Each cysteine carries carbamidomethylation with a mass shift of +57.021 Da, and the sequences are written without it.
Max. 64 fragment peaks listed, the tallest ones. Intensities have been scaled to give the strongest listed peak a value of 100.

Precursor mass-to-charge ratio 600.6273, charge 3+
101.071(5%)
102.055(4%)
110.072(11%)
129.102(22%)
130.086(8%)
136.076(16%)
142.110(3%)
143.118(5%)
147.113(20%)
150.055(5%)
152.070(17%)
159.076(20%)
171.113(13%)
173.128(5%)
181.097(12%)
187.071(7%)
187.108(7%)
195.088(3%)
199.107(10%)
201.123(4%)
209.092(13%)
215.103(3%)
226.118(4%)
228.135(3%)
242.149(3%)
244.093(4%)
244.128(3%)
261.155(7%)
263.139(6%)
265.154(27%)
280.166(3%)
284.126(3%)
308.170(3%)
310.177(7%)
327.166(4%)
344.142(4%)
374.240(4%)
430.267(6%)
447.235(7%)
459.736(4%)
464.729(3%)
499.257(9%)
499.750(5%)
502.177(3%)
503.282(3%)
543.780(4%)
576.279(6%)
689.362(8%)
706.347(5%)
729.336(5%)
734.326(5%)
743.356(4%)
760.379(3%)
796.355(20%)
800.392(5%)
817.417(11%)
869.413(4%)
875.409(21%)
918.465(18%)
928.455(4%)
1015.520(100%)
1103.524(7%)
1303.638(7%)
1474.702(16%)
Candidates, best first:
* EPVGNSIGHLPAHDNDK [probable, 90%]
Elemental formula: C76H118N24O27
Precursor error: +0.1 ppm
Cleavages seen: 5 of 16
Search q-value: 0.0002
Protein: Cadherin-17 precursor (cdh17, A0AB13A8W0)
Location: 401-417
Protein's organism: Danio rerio
Fragment assignments: 102.055: a1, 110.072: imm H, 129.102: y1-H2O, 130.086: y1-NH3, 147.113: y1, 199.107: a2, 209.092: b2-H2O, 244.128: y2-H2O, 308.170: int. IGH, 729.336: y14-NH3++, 796.355: y7, 1103.524: y10, 1303.638: y12, 1474.702: y14

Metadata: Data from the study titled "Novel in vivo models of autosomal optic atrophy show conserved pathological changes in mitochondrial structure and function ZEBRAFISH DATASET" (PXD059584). Sample source (organism): Danio rerio. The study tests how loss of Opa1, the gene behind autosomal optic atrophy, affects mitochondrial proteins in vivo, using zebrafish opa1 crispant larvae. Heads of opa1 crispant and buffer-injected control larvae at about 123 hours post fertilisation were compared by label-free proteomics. Sample details: material: larval heads. The proteins had been digested by trypsin. The mass spectrometer used for acquisition was Q Exactive. Processing: isotope clusters collapsed and converted to charge 1; other peaks left as measured.